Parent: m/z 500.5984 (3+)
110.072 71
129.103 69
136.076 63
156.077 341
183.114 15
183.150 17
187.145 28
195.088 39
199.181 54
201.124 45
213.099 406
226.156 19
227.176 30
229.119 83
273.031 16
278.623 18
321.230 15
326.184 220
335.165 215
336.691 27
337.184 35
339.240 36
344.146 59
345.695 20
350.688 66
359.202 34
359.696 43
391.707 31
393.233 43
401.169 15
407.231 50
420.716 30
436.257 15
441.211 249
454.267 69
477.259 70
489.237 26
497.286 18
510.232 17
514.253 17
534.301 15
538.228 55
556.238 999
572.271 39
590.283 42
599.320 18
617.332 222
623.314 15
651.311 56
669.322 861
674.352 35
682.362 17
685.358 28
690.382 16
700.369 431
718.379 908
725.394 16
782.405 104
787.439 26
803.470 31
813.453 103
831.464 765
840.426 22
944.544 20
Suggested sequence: KPIDYTILDDIGH (99%)
Precursor mass error: +4.4 ppm
Explained intensity: 92%
Bond coverage: 11 of 12
Residues whose order the peaks leave open: K1-P2
Labelled peaks: {"110.072": "imm H", "136.076": "imm Y", "156.077": "y1", "195.088": "y2-H2O", "199.181": "IL-CO internal", "201.124": "ID-CO internal", "213.099": "y2", "226.156": "b2", "227.176": "IL internal", "229.119": "ID internal", "278.623": "y5 2+", "321.230": "b3-H2O", "326.184": "y3", "335.165": "y6 2+", "339.240": "b3", "344.146": "LDD internal", "350.688": "b6-H2O 2+", "359.696": "b6 2+", "391.707": "y7 2+", "401.169": "DDIG internal", "407.231": "b7-H2O 2+", "436.257": "b4-H2O", "441.211": "y4", "454.267": "b4", "489.237": "PIDY internal", "538.228": "y5-H2O", "556.238": "y5", "572.271": "y10-H2O 2+", "590.283": "PIDYT internal", "599.320": "b5-H2O", "617.332": "b5", "651.311": "y6-H2O", "669.322": "y6", "690.382": "a6", "700.369": "b6-H2O", "718.379": "b6", "782.405": "y7", "803.470": "a7", "813.453": "b7-H2O", "831.464": "b7", "944.544": "b8"}

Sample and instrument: Origin (species): Homo sapiens. The fragments were produced by HCD.